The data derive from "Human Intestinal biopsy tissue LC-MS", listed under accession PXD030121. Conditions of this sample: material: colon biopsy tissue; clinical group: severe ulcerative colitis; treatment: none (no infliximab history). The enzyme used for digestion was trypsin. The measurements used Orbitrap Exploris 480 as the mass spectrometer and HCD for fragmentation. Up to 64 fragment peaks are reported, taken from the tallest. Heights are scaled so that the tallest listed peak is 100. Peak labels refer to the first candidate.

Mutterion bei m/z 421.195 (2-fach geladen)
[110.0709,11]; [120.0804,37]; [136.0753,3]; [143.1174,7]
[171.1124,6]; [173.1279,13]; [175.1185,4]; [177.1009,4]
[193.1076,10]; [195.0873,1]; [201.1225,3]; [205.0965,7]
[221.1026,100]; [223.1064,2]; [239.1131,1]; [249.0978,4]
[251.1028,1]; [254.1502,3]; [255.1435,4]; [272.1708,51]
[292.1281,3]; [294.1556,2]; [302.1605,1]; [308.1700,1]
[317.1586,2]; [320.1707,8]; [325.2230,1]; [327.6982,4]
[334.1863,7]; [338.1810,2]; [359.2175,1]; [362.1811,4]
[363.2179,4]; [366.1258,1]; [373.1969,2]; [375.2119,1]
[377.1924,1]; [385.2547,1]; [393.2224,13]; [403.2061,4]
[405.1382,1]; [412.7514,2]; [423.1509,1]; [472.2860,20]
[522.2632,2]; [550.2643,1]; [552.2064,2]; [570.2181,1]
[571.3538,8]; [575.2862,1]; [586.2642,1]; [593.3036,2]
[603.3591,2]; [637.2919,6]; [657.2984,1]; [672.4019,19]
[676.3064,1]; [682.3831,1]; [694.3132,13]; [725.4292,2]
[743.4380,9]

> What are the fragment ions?
y1 +R = 175.1185, y2 +P = 272.1708, y4 +YD = 550.2643, y5 +S = 637.2919, y6 +G = 694.3132, b2 +FG = 205.0965, b3 +S = 292.1281, b5 +YD = 570.2181, y2-17 = 255.1435, y6-18 = 676.3064, b5-18 = 552.2064, a2 = 177.1009, SYD internal = 366.1258, GSYD internal = 423.1509, immonium F = 120.0804, immonium Y = 136.0753

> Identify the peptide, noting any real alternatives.
FGSYDPR
Confidence: 95%
Could also be: none

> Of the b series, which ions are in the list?
b2, b3 and b5.

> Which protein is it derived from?
Cathepsin G (CTSG, P08311), residues 176 to 182.